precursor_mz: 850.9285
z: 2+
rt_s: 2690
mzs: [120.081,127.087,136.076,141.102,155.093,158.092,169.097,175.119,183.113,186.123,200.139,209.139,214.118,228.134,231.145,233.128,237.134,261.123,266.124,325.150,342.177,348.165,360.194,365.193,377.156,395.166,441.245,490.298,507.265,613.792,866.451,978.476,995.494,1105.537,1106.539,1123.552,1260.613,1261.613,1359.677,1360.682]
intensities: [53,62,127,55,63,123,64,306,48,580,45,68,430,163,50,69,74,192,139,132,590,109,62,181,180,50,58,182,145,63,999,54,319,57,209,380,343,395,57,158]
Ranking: {"NVQVHQEPYVFNAR": "confident"}
Share of listed intensity explained: 86% | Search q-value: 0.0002 | Neutral mass: 1699.842 Da | Residues the ladder does not order: N1-V2, P8-V10, F11-A13
Peaks accounted for: 120.081: imm(F) | 136.076: imm(Y) | 158.092: y(1)-NH3 | 175.119: y(1) | 186.123: a(2) | 200.139: int VQ-CO | 209.139: int VH-CO | 214.118: b(2) | 228.134: int VQ | 233.128: int PY-CO | 237.134: int VH | 261.123: int PY | 266.124: int HQ | 325.150: b(3)-NH3 | 342.177: b(3) | 360.194: int PYV | 365.193: int QVH | 377.156: int HQE-H2O | 395.166: int HQE | 441.245: b(4) | 507.265: y(4) | 866.451: y(7) | 978.476: y(8)-NH3 | 995.494: y(8) | 1105.537: y(9)-H2O | 1123.552: y(9) | 1260.613: y(10) | 1261.613: y(10) M+1 | 1359.677: y(11)

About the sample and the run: Material from Saccharomyces cerevisiae was analysed. Conditions of this sample: medium: YPD. The proteins underwent trypsin digestion. The spectra were recorded on Q Exactive HF.